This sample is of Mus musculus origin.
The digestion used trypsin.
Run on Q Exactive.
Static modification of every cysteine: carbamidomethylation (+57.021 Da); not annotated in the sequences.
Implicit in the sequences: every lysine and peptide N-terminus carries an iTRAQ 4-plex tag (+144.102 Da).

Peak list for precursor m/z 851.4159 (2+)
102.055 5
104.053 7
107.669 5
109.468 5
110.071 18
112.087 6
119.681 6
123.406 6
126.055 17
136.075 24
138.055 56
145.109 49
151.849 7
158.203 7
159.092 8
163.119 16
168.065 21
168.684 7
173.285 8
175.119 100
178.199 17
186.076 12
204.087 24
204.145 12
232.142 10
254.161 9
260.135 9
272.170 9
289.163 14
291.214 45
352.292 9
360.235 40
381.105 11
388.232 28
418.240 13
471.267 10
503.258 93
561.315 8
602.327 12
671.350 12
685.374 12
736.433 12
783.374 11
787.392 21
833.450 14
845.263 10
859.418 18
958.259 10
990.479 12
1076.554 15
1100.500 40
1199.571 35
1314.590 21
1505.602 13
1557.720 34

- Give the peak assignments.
  immonium E 102.055, immonium M 104.053, immonium R-NH3 112.087, immonium Y 136.075, whole tag 145.109, y1 175.119, a1 204.145, b1 232.142, b2 289.163, a3 360.235, b3 388.232, y4 418.240, b4 503.258, b5 602.327, b6-H2O 671.350, y7 783.374, b9 990.479, y10 1100.500, y11 1199.571, y12 1314.590

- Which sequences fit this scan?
  SGVDVSTEAMYAATR
Conf.: 99%

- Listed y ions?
  y1, y4, y7, y10, y11 and y12.